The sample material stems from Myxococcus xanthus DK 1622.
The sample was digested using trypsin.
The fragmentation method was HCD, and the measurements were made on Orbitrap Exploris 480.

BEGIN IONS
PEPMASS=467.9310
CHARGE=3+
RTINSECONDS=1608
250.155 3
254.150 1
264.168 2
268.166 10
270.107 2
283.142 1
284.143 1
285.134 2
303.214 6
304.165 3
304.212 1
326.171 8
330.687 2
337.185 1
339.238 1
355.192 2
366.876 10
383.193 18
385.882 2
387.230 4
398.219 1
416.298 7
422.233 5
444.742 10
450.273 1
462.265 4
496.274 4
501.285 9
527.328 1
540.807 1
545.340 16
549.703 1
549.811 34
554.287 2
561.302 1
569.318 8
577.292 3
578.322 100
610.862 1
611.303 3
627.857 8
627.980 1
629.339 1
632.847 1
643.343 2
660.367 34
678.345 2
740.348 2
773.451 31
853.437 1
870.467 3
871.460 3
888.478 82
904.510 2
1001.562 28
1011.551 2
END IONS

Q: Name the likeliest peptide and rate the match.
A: FVGPIDLDEIKR, probability 99%

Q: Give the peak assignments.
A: 254.150 = int VGP, 264.168 = y4-H2O^2, 268.166 = int GPI, 303.214 = y2, 304.165 = b3, 326.171 = int PID, 330.687 = y5^2, 366.876 = y9^3, 383.193 = int GPID, 385.882 = y10^3, 387.230 = y6^2, 416.298 = y3, 444.742 = y7^2, 501.285 = y8^2, 527.328 = y4-H2O, 540.807 = y9-H2O^2, 545.340 = y4, 549.811 = y9^2, 569.318 = y10-H2O^2, 578.322 = y10^2, 627.857 = y11^2, 643.343 = y5-NH3, 660.367 = y5, 773.451 = y6, 870.467 = y7-H2O, 871.460 = y7-NH3, 888.478 = y7, 1001.562 = y8